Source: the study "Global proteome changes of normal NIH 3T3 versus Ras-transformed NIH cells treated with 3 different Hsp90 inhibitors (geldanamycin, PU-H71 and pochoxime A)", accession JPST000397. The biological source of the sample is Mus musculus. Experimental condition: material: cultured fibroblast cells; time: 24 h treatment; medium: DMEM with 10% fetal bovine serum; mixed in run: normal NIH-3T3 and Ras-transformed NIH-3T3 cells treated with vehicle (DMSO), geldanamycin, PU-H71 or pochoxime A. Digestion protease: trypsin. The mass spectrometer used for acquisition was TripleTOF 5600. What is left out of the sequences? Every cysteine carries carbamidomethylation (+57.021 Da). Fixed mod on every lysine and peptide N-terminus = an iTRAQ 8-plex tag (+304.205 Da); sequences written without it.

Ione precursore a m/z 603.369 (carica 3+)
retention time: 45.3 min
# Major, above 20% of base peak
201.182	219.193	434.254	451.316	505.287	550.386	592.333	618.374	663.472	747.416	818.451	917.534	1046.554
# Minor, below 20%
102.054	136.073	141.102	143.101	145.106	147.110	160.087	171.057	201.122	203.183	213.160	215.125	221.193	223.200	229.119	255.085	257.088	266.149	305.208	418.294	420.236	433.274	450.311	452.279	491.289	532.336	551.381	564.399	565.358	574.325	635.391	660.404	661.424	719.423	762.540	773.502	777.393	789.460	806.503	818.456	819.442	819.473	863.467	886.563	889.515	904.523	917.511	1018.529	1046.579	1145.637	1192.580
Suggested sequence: EALEAVEVLVK [high]
Mods: only the fixed ones
Share of listed intensity explained: 38%
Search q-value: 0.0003
Protein's organism: Mus musculus
Observed mass: 1807.085 Da
Order not shown by the fragments: none
Labelled peaks: 451.316 y1; 550.386 y2; 663.472 y3; 762.540 y4; 434.254 b1; 505.287 b2; 618.374 b3; 747.416 b4; 818.456 b5; 917.534 b6; 1046.579 b7; 1145.637 b8; 719.423 a4; 102.054 imm(E)